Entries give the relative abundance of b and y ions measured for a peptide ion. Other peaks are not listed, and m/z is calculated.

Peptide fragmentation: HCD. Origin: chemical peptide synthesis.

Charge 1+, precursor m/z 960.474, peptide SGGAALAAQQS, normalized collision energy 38
picco 106.050: 3 y1
picco 145.061: 2 b2
picco 202.082: 26 b3
picco 234.108: 15 y2
picco 273.119: 50 b4
picco 344.156: 100 b5
picco 362.167: 3 y3
picco 457.241: 25 b6
picco 528.278: 13 b7
picco 599.315: 3 b8

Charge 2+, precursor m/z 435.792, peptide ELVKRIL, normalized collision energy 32
picco 132.102: 5 y1
picco 243.134: 19 b2
picco 245.186: 2 y2
picco 265.195: 4 y4²⁺
picco 313.703: 5 b5²⁺
picco 314.729: 22 y5²⁺
picco 370.245: 28 b6²⁺
picco 371.271: 17 y6²⁺
picco 401.287: 33 y3
picco 529.382: 85 y4
picco 628.450: 100 y5
picco 739.482: 6 b6
picco 741.535: 4 y6

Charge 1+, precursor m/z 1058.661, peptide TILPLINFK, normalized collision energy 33
picco 147.113: 6 y1
picco 215.139: 20 b2
picco 294.181: 10 y2
picco 328.223: 9 b3
picco 408.224: 48 y3
picco 425.276: 24 b4
picco 521.308: 30 y4
picco 538.360: 13 b5
picco 731.445: 100 y6
picco 844.529: 21 y7